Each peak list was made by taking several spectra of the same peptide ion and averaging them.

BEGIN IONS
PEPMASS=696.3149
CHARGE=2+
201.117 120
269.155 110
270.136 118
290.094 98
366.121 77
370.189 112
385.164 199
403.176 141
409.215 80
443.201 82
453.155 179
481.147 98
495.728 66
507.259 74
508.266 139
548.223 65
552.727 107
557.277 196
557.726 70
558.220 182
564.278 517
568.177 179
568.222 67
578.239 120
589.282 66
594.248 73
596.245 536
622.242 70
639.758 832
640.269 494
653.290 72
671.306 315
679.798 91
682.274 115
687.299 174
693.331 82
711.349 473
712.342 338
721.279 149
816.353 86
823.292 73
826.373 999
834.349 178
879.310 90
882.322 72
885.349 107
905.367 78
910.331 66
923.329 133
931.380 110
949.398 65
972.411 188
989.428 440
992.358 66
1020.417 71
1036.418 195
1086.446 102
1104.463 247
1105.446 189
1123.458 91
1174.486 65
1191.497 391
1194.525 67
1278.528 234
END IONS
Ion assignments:
269.155,y2
507.259,y4
564.278,y5
711.349,y6
826.373,y7
989.428,y8
1104.463,y9
552.727,y9++
1191.497,y10
596.245,y10++
1278.528,y11
639.758,y11++
201.117,b2
403.176,b4
885.349,b8
1123.458,b10
693.331,y6-H2O
1086.446,y9-H2O
270.136,b3-H2O
385.164,b4-H2O
548.223,b5-H2O
1105.446,b10-H2O
687.299,parent-H2O++
290.094,int(SSD)
366.121,int(SDY)
409.215,int(GHTL)
443.201,int(FGHT)
453.155,int(SSDY)
481.147,int(SDYD)
640.269,y11++ isotope
712.342,y6 isotope
Match: LSSDYDFGHTLH - almost certain
Modified residues: none
Bonds covered: 9 of 11

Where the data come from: The sample derives from Zea mays. Peptides were fragmented with CID.